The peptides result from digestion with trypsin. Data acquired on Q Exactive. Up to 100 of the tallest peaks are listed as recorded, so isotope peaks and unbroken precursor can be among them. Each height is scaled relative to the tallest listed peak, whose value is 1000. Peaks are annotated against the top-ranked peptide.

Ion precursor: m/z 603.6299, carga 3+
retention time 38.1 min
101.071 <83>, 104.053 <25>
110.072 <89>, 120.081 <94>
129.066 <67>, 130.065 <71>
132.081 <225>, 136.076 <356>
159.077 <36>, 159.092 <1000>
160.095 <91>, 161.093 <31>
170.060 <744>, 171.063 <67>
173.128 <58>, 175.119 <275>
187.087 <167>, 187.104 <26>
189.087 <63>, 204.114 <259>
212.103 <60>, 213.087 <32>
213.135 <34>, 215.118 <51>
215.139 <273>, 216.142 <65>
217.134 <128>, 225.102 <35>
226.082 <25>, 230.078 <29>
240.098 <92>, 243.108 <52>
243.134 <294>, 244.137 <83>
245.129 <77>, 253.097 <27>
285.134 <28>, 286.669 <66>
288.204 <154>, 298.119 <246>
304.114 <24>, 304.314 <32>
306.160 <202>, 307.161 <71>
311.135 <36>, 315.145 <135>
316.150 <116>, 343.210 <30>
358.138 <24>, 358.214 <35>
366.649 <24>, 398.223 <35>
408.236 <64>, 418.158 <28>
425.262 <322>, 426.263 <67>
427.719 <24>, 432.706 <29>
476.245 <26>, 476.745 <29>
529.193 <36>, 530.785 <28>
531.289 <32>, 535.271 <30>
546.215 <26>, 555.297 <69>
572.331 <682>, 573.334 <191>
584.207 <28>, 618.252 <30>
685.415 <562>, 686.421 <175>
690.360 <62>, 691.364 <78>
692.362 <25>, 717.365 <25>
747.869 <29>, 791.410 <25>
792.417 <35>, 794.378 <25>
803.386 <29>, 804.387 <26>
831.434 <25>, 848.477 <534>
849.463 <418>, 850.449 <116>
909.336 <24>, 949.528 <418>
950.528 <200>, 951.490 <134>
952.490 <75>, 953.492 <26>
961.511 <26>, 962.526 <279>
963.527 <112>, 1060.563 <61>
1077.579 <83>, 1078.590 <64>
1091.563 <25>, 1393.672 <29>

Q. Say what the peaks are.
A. y1 (175.12), y2 (288.20), y3 (425.26), y3^2+ (213.14), y4 (572.33), y4^2+ (286.67), y5 (685.42), y5^2+ (343.21), y6 (848.48), y7 (949.53), y8 (1077.58), y11 (1393.67), y12^2+ (747.87), b2 (315.15), b5 (618.25), y3-NH3 (408.24), y4-NH3 (555.30), y8-NH3 (1060.56), y8-NH3^2+ (530.79), y13-NH3^2+ (803.39), b2-NH3 (298.12), int TS-CO (161.09), int TS (189.09), int DN (230.08), int NQ (243.11), int FH (285.13), int TSD (304.11), int DNQ (358.14), int TSDN (418.16), imm(Q) (101.07), imm(H) (110.07), imm(F) (120.08), imm(Y) (136.08), imm(W) (159.09), imm(W) isotope (160.10), y3 isotope (426.26), y8-NH3^2+ isotope (531.29), y4 isotope (573.33), y5 isotope (686.42), y7 isotope (950.53), y8 isotope (1078.59)

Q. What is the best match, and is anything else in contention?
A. WQTSDNQTYIFHLR (confidence 99%)

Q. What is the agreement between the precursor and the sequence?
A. The calculated m/z equals 603.6287; accordingly, the error equals +2.0 ppm.

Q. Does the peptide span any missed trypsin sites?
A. It has none.